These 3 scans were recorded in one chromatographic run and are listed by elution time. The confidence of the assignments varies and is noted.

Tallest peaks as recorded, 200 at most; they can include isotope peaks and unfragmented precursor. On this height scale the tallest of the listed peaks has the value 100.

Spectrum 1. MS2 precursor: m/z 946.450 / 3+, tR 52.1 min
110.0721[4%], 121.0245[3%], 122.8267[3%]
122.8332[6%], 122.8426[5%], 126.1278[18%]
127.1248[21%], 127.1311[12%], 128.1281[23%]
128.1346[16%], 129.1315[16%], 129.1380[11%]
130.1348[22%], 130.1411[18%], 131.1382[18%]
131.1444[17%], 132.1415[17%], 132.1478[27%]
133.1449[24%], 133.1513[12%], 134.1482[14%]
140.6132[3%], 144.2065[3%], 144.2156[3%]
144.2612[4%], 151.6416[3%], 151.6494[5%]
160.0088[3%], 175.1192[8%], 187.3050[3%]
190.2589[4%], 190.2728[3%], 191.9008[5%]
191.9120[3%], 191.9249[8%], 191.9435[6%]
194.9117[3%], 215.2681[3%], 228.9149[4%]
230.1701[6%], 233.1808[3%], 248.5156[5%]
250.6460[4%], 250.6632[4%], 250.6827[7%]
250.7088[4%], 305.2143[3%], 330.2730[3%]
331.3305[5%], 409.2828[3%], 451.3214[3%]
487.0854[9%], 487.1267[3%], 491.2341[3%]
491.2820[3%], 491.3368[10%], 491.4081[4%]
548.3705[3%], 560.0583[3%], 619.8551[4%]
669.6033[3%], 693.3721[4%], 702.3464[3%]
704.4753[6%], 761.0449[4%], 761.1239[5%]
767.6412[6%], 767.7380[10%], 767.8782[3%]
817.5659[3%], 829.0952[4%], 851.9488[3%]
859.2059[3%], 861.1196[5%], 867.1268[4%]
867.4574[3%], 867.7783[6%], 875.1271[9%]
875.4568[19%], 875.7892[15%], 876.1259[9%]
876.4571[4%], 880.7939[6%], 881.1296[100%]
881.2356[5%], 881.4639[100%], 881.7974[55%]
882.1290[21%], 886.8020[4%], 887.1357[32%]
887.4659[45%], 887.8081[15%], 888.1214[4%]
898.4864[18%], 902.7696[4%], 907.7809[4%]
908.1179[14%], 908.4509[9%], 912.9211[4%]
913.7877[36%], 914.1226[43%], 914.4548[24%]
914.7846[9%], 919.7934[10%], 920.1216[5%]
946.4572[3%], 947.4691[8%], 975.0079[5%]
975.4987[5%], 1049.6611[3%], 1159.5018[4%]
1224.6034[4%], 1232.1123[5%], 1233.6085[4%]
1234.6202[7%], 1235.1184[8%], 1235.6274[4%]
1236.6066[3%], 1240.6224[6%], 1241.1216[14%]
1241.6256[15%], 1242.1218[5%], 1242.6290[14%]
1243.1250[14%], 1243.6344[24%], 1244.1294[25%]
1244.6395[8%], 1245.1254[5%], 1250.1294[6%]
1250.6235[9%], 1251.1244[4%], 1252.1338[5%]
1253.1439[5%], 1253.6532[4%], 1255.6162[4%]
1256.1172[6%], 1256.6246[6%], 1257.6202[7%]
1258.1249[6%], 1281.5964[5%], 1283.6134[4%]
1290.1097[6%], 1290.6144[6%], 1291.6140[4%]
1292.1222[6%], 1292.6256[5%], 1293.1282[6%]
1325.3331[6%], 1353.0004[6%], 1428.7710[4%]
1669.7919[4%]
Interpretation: (tmtpro)-TASETRS(ph)EGS(ph)EYEEIPK(tmtpro)R (long shot); alternatively (tmtpro)-TASETRS(ph)EGSEY(ph)EEIPK(tmtpro)R (long shot); alternatively (tmtpro)-TASET(ph)RSEGS(ph)EYEEIPK(tmtpro)R (long shot); alternatively (tmtpro)-TASET(ph)RSEGSEY(ph)EEIPK(tmtpro)R (long shot)
Labelled peaks under the best match:
914.1226  precursor-H3PO4(3+) 13C
913.7877  precursor-H3PO4(3+)
132.1478  reporter ion
133.1449  reporter ion
914.4548  precursor-H3PO4(3+) 13C2
128.1281  reporter ion
130.1348  reporter ion
127.1248  reporter ion
131.1382  reporter ion
130.1411  reporter ion
126.1278  reporter ion
131.1444  reporter ion
132.1415  reporter ion
129.1315  reporter ion
128.1346  reporter ion
134.1482  reporter ion
133.1513  reporter ion
127.1311  reporter ion
129.1380  reporter ion
914.7846  precursor-H3PO4(3+) 13C3
175.1192  y1
704.4753  y3
693.3721  b4
619.8551  y7(2+)
817.5659  y4
767.8782  y9(2+)
409.2828  y4(2+)
305.2143  cleaved tag

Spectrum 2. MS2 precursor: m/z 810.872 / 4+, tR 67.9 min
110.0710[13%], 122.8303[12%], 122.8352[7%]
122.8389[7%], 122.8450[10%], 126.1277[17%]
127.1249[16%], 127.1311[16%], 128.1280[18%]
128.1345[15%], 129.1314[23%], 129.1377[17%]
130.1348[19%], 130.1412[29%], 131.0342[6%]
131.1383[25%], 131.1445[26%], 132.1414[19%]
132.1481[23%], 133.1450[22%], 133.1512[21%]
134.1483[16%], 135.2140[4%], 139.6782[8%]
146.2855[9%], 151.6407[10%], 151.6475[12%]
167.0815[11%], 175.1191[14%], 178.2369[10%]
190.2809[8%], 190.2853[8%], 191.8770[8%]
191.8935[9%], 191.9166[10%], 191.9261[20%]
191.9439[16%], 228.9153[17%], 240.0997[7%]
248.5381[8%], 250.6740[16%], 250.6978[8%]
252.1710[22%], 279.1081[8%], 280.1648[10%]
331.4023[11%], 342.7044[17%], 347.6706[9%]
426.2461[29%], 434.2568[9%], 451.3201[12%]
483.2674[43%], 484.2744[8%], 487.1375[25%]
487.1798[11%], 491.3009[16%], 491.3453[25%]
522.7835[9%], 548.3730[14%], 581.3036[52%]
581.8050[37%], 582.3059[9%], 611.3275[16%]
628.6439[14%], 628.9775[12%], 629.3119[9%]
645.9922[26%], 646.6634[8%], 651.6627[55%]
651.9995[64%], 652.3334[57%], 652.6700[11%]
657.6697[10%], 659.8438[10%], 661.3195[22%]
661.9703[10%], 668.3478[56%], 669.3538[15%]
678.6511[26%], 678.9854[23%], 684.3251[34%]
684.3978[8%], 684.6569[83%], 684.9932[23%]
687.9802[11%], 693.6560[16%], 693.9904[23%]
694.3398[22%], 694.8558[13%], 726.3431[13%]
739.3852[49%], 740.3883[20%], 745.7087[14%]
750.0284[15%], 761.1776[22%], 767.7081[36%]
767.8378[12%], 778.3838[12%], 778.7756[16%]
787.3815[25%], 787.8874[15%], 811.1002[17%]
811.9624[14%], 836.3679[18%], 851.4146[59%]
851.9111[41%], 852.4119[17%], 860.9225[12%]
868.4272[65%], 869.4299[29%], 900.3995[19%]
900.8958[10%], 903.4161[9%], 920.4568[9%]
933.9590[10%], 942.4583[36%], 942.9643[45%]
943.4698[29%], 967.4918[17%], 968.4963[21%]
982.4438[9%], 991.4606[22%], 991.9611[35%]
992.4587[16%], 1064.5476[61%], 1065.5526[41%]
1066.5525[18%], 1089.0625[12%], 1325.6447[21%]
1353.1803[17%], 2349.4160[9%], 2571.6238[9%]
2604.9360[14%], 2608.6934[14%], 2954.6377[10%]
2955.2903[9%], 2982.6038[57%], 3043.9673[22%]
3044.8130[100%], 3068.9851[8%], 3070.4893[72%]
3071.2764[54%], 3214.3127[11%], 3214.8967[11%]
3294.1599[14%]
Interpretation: (tmtpro)-ELHYGREES(ph)GEQLS(ph)PPVEAGQGPPGR (near certain)
Labelled peaks:
868.4272  y9
1064.5476  y11
668.3478  y7
581.3036  y12(2+)
739.3852  y8
483.2674  y5
1065.5526  y11 13C
581.8050  y12(2+) 13C
991.9611  b14-H3PO4(2+) 13C
869.4299  y9 13C
426.2461  y4
130.1412  reporter ion
131.1445  reporter ion
131.1383  reporter ion
787.3815  b11-H3PO4(2+)
129.1314  reporter ion
132.1481  reporter ion
991.4606  b14-H3PO4(2+)
133.1450  reporter ion
133.1512  reporter ion
740.3883  y8 13C
130.1348  reporter ion
900.3995  b12(2+)
132.1414  reporter ion
836.3679  b11(2+)
1066.5525  y11 13C2
128.1280  reporter ion
126.1277  reporter ion
967.4918  y10
342.7044  b3(2+)
129.1377  reporter ion
611.3275  y6
992.4587  b14-H3PO4(2+) 13C2
127.1311  reporter ion
127.1249  reporter ion
134.1483  reporter ion
787.8874  b11-H3PO4(2+) 13C
128.1345  reporter ion
669.3538  y7 13C
175.1191  y1
110.0710  immonium H
659.8438  b8(2+)
900.8958  b12(2+) 13C
434.2568  b1
582.3059  y12(2+) 13C2
684.3978  b3
484.2744  y5 13C

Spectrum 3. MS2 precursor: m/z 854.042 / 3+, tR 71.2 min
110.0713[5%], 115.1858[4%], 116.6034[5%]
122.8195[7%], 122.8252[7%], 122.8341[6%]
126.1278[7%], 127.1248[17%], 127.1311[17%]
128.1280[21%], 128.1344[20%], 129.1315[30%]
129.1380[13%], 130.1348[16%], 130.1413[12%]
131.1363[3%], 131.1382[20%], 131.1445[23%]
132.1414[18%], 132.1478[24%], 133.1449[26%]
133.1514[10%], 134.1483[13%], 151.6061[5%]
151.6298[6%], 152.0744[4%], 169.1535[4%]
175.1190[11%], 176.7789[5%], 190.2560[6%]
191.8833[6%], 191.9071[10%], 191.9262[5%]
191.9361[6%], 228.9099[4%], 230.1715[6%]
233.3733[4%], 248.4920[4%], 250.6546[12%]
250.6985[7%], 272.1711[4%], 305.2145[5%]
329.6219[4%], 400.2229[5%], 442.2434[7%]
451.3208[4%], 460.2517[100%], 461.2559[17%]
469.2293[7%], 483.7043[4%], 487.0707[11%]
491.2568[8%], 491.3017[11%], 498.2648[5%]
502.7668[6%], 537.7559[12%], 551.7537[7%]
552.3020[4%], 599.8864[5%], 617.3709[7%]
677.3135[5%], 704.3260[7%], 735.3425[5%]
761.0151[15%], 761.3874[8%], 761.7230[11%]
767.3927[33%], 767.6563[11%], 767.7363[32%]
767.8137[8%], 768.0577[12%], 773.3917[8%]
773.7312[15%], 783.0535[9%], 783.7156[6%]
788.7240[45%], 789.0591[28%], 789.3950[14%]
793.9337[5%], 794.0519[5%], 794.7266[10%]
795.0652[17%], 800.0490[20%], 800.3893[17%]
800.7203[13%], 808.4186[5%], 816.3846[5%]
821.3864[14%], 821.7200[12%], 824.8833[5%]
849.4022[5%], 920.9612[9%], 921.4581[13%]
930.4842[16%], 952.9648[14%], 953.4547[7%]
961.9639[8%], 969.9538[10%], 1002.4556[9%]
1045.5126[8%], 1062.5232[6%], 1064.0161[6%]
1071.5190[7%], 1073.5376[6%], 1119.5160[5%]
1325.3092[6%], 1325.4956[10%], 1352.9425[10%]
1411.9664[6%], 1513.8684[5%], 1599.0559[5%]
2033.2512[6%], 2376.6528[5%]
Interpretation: (tmtpro)-RS(ph)SSYHVS(ph)M(ox)DLLEDPTSR (long shot); alternatively (tmtpro)-RSS(ph)SYHVS(ph)M(ox)DLLEDPTSR (long shot); alternatively (tmtpro)-RSSS(ph)YHVS(ph)M(ox)DLLEDPTSR (long shot)
Labelled peaks under the best match:
460.2517  y4
129.1315  reporter ion
133.1449  reporter ion
132.1478  reporter ion
131.1445  reporter ion
128.1280  reporter ion
128.1344  reporter ion
131.1382  reporter ion
132.1414  reporter ion
461.2559  y4 13C
127.1311  reporter ion
127.1248  reporter ion
130.1348  reporter ion
930.4842  y8
821.3864  precursor-H3PO4(3+)
129.1380  reporter ion
134.1483  reporter ion
130.1413  reporter ion
821.7200  precursor-H3PO4(3+) 13C
175.1190  y1
133.1514  reporter ion
1045.5126  y9
442.2434  y4-H2O
126.1278  reporter ion
704.3260  y6
551.7537  b6(2+)
617.3709  b3-H3PO4
502.7668  b6-H3PO4(2+)
305.2145  cleaved tag
110.0713  immonium H
552.3020  b7-H3PO4(2+)
131.1363  reporter ion

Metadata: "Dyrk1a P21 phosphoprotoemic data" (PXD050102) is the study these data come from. The analysed material came from Mus musculus. The study characterises knock-in mice carrying a human autism-linked Dyrk1a frameshift mutation (I48K) and tests whether early chronic lithium treatment rescues their phenotypes. Whole-brain phospho-proteomes were compared between wild-type and mutant mice, vehicle- or lithium-treated, at postnatal day 21. Only two fraction runs are deposited, so each run likely holds several conditions. Experimental condition: material: whole brain; time: postnatal day 21; extract: phosphopeptide immunoaffinity enrichment. Proteins were proteolysed with trypsin. Measured on Orbitrap Fusion (HCD).